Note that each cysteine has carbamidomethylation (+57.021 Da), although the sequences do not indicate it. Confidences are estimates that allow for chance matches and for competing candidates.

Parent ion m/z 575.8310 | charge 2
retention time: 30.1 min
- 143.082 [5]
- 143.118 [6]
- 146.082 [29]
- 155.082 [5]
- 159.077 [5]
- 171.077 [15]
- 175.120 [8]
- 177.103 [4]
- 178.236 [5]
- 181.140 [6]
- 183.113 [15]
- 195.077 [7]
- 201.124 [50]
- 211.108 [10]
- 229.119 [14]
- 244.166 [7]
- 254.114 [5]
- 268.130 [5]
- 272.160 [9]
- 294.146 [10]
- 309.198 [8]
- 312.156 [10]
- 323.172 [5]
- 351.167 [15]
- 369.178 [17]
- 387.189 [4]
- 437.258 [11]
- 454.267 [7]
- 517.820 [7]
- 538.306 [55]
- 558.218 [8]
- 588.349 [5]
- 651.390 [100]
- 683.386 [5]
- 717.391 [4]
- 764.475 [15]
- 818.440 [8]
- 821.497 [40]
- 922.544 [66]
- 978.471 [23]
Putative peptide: EVTGIITQGAR[Label:13C(6)], near certain, 99%
Elemental formula: C42[13C]6H85N15O17
Monoisotopic mass: 1149.6449 Da
Intensity explained: 66%
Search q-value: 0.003
Protein match: Lactadherin (MFGE8, Q08431)
Observed mass: 1149.647 Da
Marked peaks:
651.390 → y6
922.544 → y9
538.306 → y5
201.124 → a2
821.497 → y8
369.178 → b4-H2O
764.475 → y7
229.119 → b2
437.258 → y4
211.108 → b2-H2O
312.156 → b3-H2O
272.160 → internal-TGI
309.198 → y3
181.140 → y1
159.077 → internal-TG
387.189 → b4

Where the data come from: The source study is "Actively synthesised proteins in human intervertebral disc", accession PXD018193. The sample comes from Homo sapiens. The study examines newly synthesised proteins in human intervertebral disc tissue to compare young (scoliosis surgery) and aged degenerated discs. Nucleus pulposus and annulus fibrosus explants were cultured ex vivo with heavy arginine and lysine so that only newly made proteins carry the label. The sample: material: annulus fibrosus; clinical group: adolescent idiopathic scoliosis (young, non-degenerated); treatment: ex vivo explant culture with heavy arginine and lysine in hypoxia (1% oxygen); time: 7 days; medium: arginine- and lysine-free alpha-MEM with 10% dialysed FBS, Arg6 and Lys4. Proteins were cut into peptides with trypsin. For these measurements the instrument was Orbitrap Fusion Lumos and fragmentation was done by HCD.